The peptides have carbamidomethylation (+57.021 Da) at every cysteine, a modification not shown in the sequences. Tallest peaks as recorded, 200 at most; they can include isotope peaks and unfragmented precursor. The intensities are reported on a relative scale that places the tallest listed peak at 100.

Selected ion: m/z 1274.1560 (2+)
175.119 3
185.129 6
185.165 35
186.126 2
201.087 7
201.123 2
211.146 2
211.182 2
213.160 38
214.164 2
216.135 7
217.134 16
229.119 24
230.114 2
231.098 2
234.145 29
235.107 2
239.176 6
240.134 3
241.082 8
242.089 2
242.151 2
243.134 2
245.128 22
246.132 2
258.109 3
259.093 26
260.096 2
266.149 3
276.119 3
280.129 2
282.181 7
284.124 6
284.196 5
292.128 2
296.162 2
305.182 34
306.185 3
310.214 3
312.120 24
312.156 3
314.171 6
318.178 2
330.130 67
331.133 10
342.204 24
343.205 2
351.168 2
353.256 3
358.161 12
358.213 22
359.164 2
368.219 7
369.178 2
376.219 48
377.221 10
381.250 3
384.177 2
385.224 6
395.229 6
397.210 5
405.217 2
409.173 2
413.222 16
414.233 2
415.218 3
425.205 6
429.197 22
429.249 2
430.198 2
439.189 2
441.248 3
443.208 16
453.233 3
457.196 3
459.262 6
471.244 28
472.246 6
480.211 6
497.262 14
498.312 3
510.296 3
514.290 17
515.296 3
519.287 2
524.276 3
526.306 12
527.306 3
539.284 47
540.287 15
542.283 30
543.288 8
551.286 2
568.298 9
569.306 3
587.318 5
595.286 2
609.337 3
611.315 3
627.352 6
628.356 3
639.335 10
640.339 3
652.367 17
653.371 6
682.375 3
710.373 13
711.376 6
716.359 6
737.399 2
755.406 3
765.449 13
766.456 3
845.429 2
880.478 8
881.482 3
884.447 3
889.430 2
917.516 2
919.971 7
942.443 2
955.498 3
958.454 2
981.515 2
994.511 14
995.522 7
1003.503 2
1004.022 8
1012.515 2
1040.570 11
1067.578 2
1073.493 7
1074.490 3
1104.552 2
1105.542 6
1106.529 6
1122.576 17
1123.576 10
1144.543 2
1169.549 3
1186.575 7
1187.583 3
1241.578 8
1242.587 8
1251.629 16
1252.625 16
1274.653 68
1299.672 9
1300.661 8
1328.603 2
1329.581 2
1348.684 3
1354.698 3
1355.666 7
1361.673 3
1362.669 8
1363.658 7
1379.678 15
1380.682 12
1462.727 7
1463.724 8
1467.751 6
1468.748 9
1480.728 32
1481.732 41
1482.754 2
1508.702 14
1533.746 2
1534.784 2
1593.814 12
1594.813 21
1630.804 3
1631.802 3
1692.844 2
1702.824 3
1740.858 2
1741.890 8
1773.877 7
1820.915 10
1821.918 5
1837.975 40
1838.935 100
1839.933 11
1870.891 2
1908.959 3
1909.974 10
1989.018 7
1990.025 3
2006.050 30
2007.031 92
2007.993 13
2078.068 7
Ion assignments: 234.145 -> y2; 305.182 -> y3; 376.219 -> y4; 539.284 -> y5; 652.367 -> y6; 765.449 -> y7; 880.478 -> y8; 994.511 -> y9; 1122.576 -> y10; 1251.629 -> y11; 1379.678 -> y12; 1480.728 -> y13; 1593.814 -> y14; 1908.959 -> y17; 213.160 -> b2; 342.204 -> b3; 471.244 -> b4; 542.283 -> b5; 639.335 -> b6; 710.373 -> b7; 1067.578 -> b10; 216.135 -> y2-H2O; 358.213 -> y4-H2O; 1105.542 -> y10-NH3; 1361.673 -> y12-H2O; 1362.669 -> y12-NH3; 1462.727 -> y13-H2O; 1820.915 -> y16-NH3; 1989.018 -> y18-NH3; 453.233 -> b4-H2O; 524.276 -> b5-H2O; 185.165 -> a2; 514.290 -> a5; 682.375 -> a7; 230.114 -> internal-AAS; 240.134 -> internal-APA; 266.149 -> internal-PAP; 312.120 -> internal-EEA-H2O; 330.130 -> internal-EEA; 358.161 -> internal-VEE; 369.178 -> internal-EAPA; 413.222 -> internal-PAPF; 429.197 -> internal-VEEA; 429.249 -> internal-APFL; 459.262 -> internal-PFLT; 526.306 -> internal-PAPFL; 587.318 -> internal-PFLTQ; 627.352 -> internal-PAPFLT; 716.359 -> internal-PFLTQE; 214.164 -> b2 13C; 306.185 -> y3 13C; 331.133 -> internal-EEA 13C; 343.205 -> b3 13C; 359.164 -> internal-VEE 13C; 377.221 -> y4 13C; 430.198 -> internal-VEEA 13C; 472.246 -> b4 13C; 515.296 -> a5 13C; 527.306 -> internal-PAPFL 13C; 540.287 -> y5 13C; 543.288 -> b5 13C; 628.356 -> internal-PAPFLT 13C; 640.339 -> b6 13C; 653.371 -> y6 13C; 711.376 -> b7 13C; 766.456 -> y7 13C; 881.482 -> y8 13C; 995.522 -> y9 13C; 1123.576 -> y10 13C; 1252.625 -> y11 13C; 1380.682 -> y12 13C; 1463.724 -> y13-H2O 13C; 1481.732 -> y13 13C; 1594.813 -> y14 13C; 1821.918 -> y16-NH3 13C; 1990.025 -> y18-NH3 13C
Possible peptides:
1. LVEEAPAPFLTQEQNDLLYAASK | 99%
Chemical formula: C115H179N27O38 | Explained intensity: 53% | Backbone bonds with an ion: 19 of 22 | Precursor neutral mass: 2546.297 Da

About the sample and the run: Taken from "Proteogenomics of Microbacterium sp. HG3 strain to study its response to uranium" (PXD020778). The sample originates from Microbacterium sp. Digested with trypsin. Acquisition instrument: Q Exactive HF.